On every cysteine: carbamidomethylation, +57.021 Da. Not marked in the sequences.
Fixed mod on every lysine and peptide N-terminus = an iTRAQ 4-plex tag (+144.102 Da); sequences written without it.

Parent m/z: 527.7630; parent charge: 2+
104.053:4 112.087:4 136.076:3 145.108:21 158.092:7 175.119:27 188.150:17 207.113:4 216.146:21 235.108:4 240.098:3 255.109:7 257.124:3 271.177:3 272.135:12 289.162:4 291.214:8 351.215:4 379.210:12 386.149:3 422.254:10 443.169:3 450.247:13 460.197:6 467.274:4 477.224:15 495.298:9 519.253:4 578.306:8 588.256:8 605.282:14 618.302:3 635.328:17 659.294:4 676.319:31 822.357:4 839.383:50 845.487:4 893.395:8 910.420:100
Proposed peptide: AYAQGMNR
Confidence in the match: secure, 99%
Chemical formula: C41[13C]3H71N14[15N]O13S | Theoretical neutral mass: 1053.5147 Da | Precursor error: -3.1 ppm | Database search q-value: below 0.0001 | Taxon: Mus musculus | Measured neutral mass: 1053.511 Da
Peak identities:
m/z 104.053: imm. M
m/z 112.087: imm. R-NH3
m/z 136.076: imm. Y
m/z 145.108: tag ion
m/z 158.092: y1-NH3
m/z 175.119: y1
m/z 188.150: a1
m/z 207.113: internal-YA-CO
m/z 216.146: b1
m/z 235.108: internal-YA
m/z 257.124: internal-AQG
m/z 272.135: y2-NH3
m/z 289.162: y2
m/z 351.215: a2
m/z 379.210: b2
m/z 422.254: a3
m/z 450.247: b3
m/z 460.197: y4-NH3
m/z 477.224: y4
m/z 519.253: prec-NH3++
m/z 578.306: b4
m/z 588.256: y5-NH3
m/z 605.282: y5
m/z 618.302: b5-NH3
m/z 635.328: b5
m/z 659.294: y6-NH3
m/z 676.319: y6
m/z 822.357: y7-NH3
m/z 839.383: y7

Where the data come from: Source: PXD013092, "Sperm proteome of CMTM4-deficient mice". Source species: Mus musculus. The sample: material: sperm; itraq mix: Cmtm4 knockout and wild type. Protein digestion was performed with trypsin. Instrument = Q Exactive.